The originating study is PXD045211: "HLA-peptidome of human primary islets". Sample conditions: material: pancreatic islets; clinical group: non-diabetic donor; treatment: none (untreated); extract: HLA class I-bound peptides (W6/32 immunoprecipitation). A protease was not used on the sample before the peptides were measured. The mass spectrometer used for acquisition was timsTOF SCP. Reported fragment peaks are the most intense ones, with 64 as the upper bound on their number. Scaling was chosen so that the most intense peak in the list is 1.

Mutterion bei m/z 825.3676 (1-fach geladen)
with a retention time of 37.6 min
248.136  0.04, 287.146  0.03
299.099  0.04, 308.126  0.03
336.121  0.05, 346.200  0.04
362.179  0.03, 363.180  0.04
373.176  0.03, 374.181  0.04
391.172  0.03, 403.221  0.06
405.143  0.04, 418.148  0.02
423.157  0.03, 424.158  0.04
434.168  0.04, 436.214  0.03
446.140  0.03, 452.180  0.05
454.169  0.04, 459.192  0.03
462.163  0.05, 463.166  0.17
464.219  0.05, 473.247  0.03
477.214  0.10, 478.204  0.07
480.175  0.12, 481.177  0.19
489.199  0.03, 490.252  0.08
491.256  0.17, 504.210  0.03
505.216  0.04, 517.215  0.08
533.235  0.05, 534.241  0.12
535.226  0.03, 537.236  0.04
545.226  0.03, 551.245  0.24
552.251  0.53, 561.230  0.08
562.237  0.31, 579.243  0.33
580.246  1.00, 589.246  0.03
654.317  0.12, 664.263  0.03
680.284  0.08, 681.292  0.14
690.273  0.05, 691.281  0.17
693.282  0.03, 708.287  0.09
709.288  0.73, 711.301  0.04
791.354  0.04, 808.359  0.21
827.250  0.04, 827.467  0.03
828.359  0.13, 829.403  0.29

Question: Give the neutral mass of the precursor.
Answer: The expression (m/z − 1.00728) × 1 evaluates to 824.360 Da.

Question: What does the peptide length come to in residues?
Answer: Its length is 8 residues.

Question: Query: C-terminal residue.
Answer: Valine (V)

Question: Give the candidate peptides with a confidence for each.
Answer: DGYSGVEV
Probability: 99%

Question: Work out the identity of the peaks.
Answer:
346.20 → y3
403.22 → y4
490.25 → y5
336.12 → b3
423.16 → b4
480.18 → b5
579.24 → b6
708.29 → b7
405.14 → b4-H2O
462.16 → b5-H2O
561.23 → b6-H2O
690.27 → b7-H2O
308.13 → a3
452.18 → a5
551.25 → a6
680.28 → a7

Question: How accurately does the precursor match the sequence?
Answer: Calculated m/z: 825.3625; error: +6.2 ppm.